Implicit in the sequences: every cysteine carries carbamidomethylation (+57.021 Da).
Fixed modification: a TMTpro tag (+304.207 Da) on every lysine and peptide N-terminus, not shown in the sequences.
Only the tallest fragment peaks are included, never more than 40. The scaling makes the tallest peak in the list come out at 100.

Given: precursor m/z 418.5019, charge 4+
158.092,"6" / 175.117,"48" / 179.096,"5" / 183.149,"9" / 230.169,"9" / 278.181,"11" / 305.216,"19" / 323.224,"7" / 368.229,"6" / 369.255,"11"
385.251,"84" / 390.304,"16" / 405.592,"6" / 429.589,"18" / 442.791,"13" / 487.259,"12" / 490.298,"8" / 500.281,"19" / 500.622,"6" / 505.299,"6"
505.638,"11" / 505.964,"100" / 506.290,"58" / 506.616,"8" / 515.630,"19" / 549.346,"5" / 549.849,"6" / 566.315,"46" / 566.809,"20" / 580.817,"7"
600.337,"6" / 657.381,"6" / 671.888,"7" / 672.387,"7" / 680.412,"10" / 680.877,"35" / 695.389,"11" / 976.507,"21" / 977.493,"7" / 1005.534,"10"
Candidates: {"KFMRDPIR": "98%"}
Modified residues: only the fixed ones
Chemical formula: C63[13C]14H129N17[15N]4O17S
Precursor mass error: -9.7 ppm
Bond coverage: 5 of 7
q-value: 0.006
Measured neutral mass: 1669.978 Da
Assigned peaks: 175.117 -> y1 +R | 385.251 -> y3 +PI | 500.281 -> y4 +D | 369.255 -> b1²⁺ +K | 442.791 -> b2²⁺ +F | 429.589 -> b5³⁺ +MRD | 158.092 -> y1-NH3 | 368.229 -> y3-NH3

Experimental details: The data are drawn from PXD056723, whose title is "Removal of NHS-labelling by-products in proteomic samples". Species in the dataset: Homo sapiens and Bos taurus. The sample: strain: Expi293; material: cell line tryptic peptides; treatment: Tris quench. The digestion used trypsin. Acquisition: HCD on Orbitrap Ascend.